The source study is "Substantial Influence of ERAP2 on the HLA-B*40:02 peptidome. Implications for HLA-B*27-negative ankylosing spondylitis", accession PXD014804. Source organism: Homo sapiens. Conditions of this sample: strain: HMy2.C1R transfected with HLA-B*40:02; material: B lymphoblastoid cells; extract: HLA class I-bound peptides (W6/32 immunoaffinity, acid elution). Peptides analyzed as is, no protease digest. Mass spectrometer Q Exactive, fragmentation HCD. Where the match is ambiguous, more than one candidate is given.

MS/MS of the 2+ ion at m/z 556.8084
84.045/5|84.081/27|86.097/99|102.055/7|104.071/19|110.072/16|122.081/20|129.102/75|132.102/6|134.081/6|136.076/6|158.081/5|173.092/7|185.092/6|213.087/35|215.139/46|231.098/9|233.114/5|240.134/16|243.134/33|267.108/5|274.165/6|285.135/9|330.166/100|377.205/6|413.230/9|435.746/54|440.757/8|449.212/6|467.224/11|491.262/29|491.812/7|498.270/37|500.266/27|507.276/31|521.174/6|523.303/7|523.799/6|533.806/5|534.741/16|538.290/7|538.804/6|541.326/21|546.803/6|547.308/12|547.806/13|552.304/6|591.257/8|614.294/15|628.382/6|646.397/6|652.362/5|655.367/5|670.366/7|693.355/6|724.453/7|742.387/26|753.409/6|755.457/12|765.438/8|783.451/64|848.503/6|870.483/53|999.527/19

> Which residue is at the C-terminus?
Valine (V)

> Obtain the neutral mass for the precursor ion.
Subtract 1.00728 from the m/z and multiply the result by 2: 1111.602 Da.

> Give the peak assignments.
233.114 [y2], 330.166 [y3], 467.224 [y4], 614.294 [y5], 742.387 [y6], 870.483 [y7], 435.746 [y7²⁺], 999.527 [y8], 500.266 [y8²⁺], 243.134 [b2], 646.397 [b5], 783.451 [b6], 440.757 [b7²⁺], 498.270 [b8²⁺], 449.212 [y4-H2O], 491.262 [y8-H2O²⁺], 628.382 [b5-H2O], 765.438 [b6-H2O], 215.139 [a2], 755.457 [a6], 547.806 [prec-H2O²⁺], 185.092 [internal PD-CO], 213.087 [internal PD], 285.135 [internal FH], 413.230 [internal KFH], 541.326 [internal KKFH], 84.045 [imm. E-H2O], 84.081 [imm. K-NH3], 86.097 [imm. L/I], 102.055 [imm. E], 110.072 [imm. H]

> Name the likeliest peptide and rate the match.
{"IEKKFHPDV": "99%"}

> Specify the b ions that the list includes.
b2, b5, b6, b7 and b8.

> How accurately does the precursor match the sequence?
Expected m/z 556.8086; deviation -0.3 ppm.